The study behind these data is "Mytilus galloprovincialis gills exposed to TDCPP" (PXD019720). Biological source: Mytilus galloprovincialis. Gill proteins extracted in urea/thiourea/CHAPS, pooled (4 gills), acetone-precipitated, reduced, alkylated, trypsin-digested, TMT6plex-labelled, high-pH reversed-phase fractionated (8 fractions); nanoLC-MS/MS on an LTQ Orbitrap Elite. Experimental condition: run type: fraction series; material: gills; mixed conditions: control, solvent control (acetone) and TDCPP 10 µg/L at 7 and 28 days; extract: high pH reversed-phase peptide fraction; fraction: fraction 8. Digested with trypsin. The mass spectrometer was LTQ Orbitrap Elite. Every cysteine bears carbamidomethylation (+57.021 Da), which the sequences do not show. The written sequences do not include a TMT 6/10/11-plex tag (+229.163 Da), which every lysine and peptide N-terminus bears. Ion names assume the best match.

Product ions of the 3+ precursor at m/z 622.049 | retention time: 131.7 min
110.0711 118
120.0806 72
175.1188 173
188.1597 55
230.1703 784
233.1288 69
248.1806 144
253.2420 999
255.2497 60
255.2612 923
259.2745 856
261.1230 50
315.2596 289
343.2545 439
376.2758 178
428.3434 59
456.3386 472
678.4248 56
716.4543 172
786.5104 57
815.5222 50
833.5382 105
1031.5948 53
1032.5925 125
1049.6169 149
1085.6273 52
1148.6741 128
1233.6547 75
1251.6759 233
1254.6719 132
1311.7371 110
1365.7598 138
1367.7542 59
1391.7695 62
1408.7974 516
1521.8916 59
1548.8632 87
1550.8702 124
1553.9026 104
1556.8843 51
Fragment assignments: y1 = 175.12; tag ion = 230.17; a1 = 315.26; b1 = 343.25; a2 = 428.34; b2 = 456.34; b4 = 716.45; b5 = 815.52; y5 = 833.54; b7 = 1031.59; y7-NH3 = 1032.59; y7 = 1049.62; y8 = 1148.67; y9 = 1311.74; y10-NH3 = 1391.77; y10 = 1408.80; y11 = 1521.89
Peptide: ILPYVTDKTISR (99%)
Matched intensity: 44%
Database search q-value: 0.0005
Species: Mytilus galloprovincialis